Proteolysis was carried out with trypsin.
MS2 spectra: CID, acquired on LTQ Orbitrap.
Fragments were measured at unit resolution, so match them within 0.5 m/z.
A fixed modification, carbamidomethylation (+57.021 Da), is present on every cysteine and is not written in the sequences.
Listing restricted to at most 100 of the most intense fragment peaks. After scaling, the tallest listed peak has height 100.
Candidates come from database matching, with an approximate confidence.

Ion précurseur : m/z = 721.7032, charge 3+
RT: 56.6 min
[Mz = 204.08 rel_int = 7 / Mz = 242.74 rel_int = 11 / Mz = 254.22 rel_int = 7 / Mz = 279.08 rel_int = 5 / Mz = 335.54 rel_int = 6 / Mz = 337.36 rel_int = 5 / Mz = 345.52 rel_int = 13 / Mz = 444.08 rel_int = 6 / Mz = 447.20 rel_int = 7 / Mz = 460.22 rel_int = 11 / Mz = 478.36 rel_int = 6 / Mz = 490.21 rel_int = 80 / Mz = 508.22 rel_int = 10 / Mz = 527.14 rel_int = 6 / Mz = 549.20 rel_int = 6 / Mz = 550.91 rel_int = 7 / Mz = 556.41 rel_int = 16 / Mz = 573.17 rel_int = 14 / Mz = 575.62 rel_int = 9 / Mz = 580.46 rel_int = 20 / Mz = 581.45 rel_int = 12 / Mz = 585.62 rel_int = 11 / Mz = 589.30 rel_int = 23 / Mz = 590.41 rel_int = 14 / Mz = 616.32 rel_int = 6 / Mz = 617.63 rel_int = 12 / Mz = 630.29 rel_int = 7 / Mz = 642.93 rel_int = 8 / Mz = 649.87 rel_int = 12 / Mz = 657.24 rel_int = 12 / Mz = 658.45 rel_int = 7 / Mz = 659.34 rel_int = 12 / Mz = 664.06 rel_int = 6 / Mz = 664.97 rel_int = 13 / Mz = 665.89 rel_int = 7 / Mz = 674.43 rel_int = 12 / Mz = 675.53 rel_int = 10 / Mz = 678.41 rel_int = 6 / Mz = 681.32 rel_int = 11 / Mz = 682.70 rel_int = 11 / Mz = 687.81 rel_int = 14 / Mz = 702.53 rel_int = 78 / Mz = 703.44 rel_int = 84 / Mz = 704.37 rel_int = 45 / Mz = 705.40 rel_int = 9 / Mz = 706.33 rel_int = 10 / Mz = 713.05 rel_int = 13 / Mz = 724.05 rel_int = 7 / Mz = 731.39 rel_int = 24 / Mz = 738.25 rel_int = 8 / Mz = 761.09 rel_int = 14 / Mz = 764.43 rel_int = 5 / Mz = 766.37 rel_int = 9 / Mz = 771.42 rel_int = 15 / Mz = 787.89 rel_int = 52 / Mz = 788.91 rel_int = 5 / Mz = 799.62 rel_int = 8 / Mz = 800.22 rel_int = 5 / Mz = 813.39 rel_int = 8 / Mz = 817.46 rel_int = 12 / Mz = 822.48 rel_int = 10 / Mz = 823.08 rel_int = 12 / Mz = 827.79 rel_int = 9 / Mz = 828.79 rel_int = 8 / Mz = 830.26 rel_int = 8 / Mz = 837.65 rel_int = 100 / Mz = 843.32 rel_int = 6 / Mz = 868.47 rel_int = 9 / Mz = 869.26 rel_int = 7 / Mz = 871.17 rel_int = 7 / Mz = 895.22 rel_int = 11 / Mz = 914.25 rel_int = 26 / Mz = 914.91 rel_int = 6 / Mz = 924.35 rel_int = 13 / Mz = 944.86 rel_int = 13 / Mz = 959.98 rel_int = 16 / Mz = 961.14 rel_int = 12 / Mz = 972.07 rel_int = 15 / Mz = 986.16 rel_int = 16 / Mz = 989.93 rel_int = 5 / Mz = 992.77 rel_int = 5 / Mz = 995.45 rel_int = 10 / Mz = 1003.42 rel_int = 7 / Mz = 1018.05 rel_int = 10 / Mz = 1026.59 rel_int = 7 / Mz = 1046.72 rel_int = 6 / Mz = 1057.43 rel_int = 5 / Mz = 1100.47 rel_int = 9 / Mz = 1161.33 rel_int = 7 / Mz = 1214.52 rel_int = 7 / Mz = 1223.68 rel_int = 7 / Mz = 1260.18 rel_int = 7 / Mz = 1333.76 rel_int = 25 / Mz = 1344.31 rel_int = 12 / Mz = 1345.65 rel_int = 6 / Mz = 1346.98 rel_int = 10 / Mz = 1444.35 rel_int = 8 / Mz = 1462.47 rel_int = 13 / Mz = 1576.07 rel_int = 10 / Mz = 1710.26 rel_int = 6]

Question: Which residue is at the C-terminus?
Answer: Arginine (R)

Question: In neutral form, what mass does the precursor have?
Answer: 2162.088 Da, i.e. (m/z − 1.00728) × 3.

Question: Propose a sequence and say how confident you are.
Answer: ELNYAIIDEVDSVLVDEAR
Posterior probability: 0.99

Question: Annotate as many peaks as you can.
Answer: y4 = 490.21, y5 = 589.30, y6 = 702.53, y9 = 1003.42, y11++ = 616.32, y15++ = 822.48, b7 = 817.46, b13++ = 731.39, b14++ = 787.89, b15++ = 837.65, b18++ = 995.45, y12-H2O++ = 664.97, b5-H2O = 573.17, b12-NH3 = 1345.65, b18-H2O++ = 986.16, b16++ or y16-H2O++ = 895.22

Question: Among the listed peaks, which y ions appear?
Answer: y4, y5, y6, y9, y11 and y15.

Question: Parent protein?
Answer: Protein translocase subunit SecA (secA, A0A1F2PM99, Acetobacterium wieringae), residues 199 to 217.